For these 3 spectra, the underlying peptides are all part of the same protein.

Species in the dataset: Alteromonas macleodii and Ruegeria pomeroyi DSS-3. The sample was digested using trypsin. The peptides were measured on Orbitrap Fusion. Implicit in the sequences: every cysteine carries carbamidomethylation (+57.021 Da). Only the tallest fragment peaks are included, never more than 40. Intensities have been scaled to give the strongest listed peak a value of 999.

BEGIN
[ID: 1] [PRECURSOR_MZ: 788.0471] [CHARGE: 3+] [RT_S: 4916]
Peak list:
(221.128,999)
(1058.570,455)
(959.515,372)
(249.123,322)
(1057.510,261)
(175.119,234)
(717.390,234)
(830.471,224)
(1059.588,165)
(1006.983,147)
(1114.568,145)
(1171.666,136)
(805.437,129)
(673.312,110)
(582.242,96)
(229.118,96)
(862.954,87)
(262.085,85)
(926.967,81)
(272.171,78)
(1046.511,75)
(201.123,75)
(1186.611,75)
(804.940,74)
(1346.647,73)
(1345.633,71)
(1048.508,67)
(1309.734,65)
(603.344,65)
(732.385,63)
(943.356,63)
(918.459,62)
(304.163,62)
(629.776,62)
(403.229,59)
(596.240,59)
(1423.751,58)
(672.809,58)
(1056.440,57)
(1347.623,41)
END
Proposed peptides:
- TFTCEDGKDHLVEINTVVER - 0.99
Fragment assignments: 175.12 is y(1) | 201.12 is TV internal | 221.13 is a(2) | 229.12 is VE internal | 249.12 is b(2) | 262.09 is TC internal | 304.16 is y(2) | 403.23 is y(3) | 596.24 is b(10)^2 | 603.34 is y(5) | 717.39 is y(6) | 804.94 is y(14)^2 | 805.44 is y(14)^2 iso1 | 830.47 is y(7) | 918.46 is y(16)-NH3^2 | 926.97 is y(16)^2 | 959.52 is y(8) | 1006.98 is y(17)^2 | 1048.51 is y(18)-H2O^2 | 1057.51 is y(18)^2 | 1171.67 is y(10) | 1423.75 is y(12)

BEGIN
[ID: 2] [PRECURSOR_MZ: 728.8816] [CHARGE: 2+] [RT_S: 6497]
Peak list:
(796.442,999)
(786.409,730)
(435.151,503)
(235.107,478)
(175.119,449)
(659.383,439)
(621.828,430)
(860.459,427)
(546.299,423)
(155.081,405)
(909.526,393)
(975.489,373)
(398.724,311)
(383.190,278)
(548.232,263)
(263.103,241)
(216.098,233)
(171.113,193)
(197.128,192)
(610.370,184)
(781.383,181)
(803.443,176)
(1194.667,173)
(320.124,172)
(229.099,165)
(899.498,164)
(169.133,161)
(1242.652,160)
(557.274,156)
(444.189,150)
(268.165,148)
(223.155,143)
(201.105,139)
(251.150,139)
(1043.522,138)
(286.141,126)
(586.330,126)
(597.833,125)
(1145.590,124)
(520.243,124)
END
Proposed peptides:
- DFGDLIHINVTGR - 0.99
Fragment assignments: 175.12 is y(1) | 223.16 is IH-CO internal | 235.11 is a(2) | 251.15 is IH internal | 263.10 is b(2) | 286.14 is GDL internal | 320.12 is b(3) | 398.72 is y(7)^2 | 435.15 is b(4) | 520.24 is a(5) | 546.30 is y(5) | 548.23 is b(5) | 597.83 is y(11)^2 | 659.38 is y(6) | 796.44 is y(7) | 909.53 is y(8) | 1194.67 is y(11)

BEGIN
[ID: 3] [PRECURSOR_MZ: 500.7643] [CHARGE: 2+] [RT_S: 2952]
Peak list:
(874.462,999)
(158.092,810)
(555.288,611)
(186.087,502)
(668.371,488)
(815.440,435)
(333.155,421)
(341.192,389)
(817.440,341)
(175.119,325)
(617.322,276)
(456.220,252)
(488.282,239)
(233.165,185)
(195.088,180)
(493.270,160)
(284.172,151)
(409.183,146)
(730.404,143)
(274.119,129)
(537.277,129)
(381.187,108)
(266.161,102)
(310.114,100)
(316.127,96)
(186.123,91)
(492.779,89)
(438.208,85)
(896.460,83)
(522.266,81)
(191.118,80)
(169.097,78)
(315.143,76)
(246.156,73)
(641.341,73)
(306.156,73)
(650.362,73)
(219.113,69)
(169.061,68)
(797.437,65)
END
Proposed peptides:
- NAFIVDGHK - 0.99
Fragment assignments: 158.09 is a(2) | 169.06 is b(2)-NH3 | 186.09 is b(2) | 191.12 is AF-CO internal | 195.09 is GH internal | 219.11 is AF internal | 266.16 is y(2)-H2O | 284.17 is y(2) | 310.11 is DGH internal | 315.14 is b(3)-H2O | 316.13 is b(3)-NH3 | 333.16 is b(3) | 341.19 is y(3) | 409.18 is VDGH internal | 438.21 is y(4)-H2O | 456.22 is y(4) | 537.28 is y(5)-H2O | 555.29 is y(5) | 650.36 is y(6)-H2O | 668.37 is y(6) | 797.44 is y(7)-H2O | 815.44 is y(7)

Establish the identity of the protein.
Polyhydroxyalkanoate depolymerase, intracellular (phaZ, Q5LTW9, Ruegeria pomeroyi).

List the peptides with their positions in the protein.
TFTCEDGKDHLVEINTVVER (68-87), DFGDLIHINVTGR (88-100), NAFIVDGHK (324-332).

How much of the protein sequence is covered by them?
10% coverage, from 42 of 424 residues.